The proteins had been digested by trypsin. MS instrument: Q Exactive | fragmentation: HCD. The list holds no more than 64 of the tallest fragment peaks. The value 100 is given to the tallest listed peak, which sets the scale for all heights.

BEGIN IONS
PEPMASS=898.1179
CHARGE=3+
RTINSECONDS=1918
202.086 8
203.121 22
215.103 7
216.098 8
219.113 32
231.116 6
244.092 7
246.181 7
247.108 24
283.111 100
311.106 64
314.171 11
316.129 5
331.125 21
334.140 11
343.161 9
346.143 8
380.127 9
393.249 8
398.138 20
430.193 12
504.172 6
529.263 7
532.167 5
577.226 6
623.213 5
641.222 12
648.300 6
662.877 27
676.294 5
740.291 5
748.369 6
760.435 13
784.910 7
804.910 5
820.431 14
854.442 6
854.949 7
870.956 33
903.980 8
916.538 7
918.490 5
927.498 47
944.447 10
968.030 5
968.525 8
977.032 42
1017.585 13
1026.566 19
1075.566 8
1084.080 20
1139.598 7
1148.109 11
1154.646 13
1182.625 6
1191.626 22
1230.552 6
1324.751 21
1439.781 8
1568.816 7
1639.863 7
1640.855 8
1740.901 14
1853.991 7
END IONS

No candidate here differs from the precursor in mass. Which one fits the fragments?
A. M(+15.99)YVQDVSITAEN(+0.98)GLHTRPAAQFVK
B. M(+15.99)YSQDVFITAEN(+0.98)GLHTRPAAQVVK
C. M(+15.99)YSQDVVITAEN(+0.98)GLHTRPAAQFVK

Best fit: C

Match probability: 99%
Identified fragments:
  246.181 y2 +VK
  393.249 y3 +F
  760.435 y7
  916.538 y8 +R
  1017.585 y9 +T
  1154.646 y10 +H
  1324.751 y12 +GL
  662.877 y12++
  1439.781 y13 +N(+0.98)
  1568.816 y14 +E
  784.910 y14++
  1639.863 y15 +A
  820.431 y15++
  1740.901 y16 +T
  870.956 y16++
  1853.991 y17 +I
  927.498 y17++
  977.032 y18++ +V
  1026.566 y19++ +V
  1084.080 y20++ +D
  1148.109 y21++ +Q
  1191.626 y22++ +S
  311.106 b2 +M(+15.99)Y
  398.138 b3 +S
  641.222 b5 +QD
  740.291 b6 +V
  918.490 y17-H2O++
  968.030 y18-H2O++
  968.525 y18-NH3++
  1075.566 y20-NH3++
  1139.598 y21-NH3++
  1182.625 y22-H2O++
  247.108 b2-CH4SO
  334.140 b3-CH4SO
  380.127 b3-H2O
  577.226 b5-CH4SO
  623.213 b5-H2O
  676.294 b6-CH4SO
  283.111 a2
  215.103 internal DV
  216.098 internal SQ
  244.092 internal QD
  314.171 internal DVV
  331.125 internal SQD
  343.161 internal QDV
  430.193 internal SQDV
  1640.855 y15 isotope